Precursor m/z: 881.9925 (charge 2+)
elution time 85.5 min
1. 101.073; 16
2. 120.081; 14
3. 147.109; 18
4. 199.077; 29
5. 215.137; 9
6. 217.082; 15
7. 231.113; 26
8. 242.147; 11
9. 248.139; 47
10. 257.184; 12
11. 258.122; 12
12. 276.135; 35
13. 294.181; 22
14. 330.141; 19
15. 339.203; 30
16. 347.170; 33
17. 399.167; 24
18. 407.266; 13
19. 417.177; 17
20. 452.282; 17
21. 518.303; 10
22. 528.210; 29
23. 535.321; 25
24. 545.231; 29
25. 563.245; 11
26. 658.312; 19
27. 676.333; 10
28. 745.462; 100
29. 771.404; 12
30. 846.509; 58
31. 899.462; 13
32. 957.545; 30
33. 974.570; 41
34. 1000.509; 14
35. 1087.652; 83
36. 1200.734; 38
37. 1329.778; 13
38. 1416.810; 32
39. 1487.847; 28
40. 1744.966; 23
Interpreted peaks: 101.073 -> a1, 120.081 -> F immonium, 217.082 -> int SE, 248.139 -> a2, 258.122 -> b2-H2O, 276.135 -> b2, 294.181 -> y2, 330.141 -> b3-NH3, 339.203 -> int PIQ, 347.170 -> b3, 407.266 -> y3, 417.177 -> b4-NH3, 518.303 -> y4-NH3, 535.321 -> y4, 545.231 -> b5-H2O, 563.245 -> b5, 676.333 -> b6, 745.462 -> y6, 771.404 -> b7-H2O, 846.509 -> y7, 899.462 -> b8-H2O, 957.545 -> y8-NH3, 974.570 -> y8, 1000.509 -> b9-H2O, 1087.652 -> y9, 1200.734 -> y10, 1329.778 -> y11, 1416.810 -> y12, 1487.847 -> y13
Ranking:
#1 QFASEILQTPIQLFK, confident
PTMs: none | Chemical formula: C83H131N19O23 | Precursor error: +2.2 ppm | Explained intensity: 79% | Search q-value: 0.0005 | Precursor neutral mass: 1761.970 Da | Order taken from the database: Q1-F2, P10-I11, F14-K15

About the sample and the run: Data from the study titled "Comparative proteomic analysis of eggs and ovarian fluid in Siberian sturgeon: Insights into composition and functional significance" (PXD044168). The sample is from Acipenser baerii. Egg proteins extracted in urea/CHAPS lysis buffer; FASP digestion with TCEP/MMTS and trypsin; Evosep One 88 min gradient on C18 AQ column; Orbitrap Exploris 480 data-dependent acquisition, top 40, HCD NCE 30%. The protease used was trypsin. The mass spectrometer was Orbitrap Exploris 480.